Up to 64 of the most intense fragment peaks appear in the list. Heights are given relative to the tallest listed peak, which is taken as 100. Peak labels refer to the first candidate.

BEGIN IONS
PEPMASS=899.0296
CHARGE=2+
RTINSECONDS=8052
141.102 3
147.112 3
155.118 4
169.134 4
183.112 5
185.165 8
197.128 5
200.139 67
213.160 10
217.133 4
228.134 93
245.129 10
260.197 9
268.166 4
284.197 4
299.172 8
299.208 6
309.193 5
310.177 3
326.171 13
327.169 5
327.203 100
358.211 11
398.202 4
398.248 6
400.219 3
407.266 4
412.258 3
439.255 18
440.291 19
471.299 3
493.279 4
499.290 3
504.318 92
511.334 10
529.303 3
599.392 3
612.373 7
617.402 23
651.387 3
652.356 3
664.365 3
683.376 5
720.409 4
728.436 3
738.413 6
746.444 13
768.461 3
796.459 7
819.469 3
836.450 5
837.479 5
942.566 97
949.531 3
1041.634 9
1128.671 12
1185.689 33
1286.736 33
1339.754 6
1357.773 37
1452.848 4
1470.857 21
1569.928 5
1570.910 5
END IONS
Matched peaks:
y(1) +K	147.112
y(2) +L	260.197
y(3) +F	407.266
y(4) +P	504.318
y(5) +L	617.402
y(6) +E	746.444
y(8) +PV	942.566
y(9) +V	1041.634
y(10) +S	1128.671
y(11) +G	1185.689
y(12) +T	1286.736
y(13) +A	1357.773
y(14) +I	1470.857
y(15) +V	1569.928
b(2) +NI	228.134
b(3) +V	327.203
b(4) +I	440.291
b(6) +AT	612.373
y(6)-H2O	728.436
y(13)-H2O	1339.754
y(14)-H2O	1452.848
b(3)-H2O	309.193
b(3)-NH3	310.177
b(7)-H2O	651.387
b(8)-H2O	738.413
b(9)-H2O	837.479
a(2)	200.139
a(3)	299.208
internal VP-CO	169.134
internal IV-CO	185.165
internal VP	197.128
internal IV	213.160
internal PF-CO	217.133
internal PF	245.129
internal VIA	284.197
internal PVE	326.171
internal LPF	358.211
internal PVEL	439.255
internal LPFL	471.299
internal PVELPF	683.376
Peptide: NIVIATGSVPVELPFLK
Reliability: 0.99
PTMs: none
Molecular formula: C85H141N19O23
Error: -0.1 ppm
Bond coverage: 14 of 16
Measured neutral mass: 1796.045 Da
Residues whose order the peaks leave open: N1-I2, P10-V11

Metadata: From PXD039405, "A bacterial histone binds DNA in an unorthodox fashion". Experimental condition: organism: Bdellovibrio bacteriovorus; material: cells; extract: whole cell extract; method: Q Exactive, HCD, 120 min gradient. Digestion enzyme: trypsin. Which fragmentation method? HCD.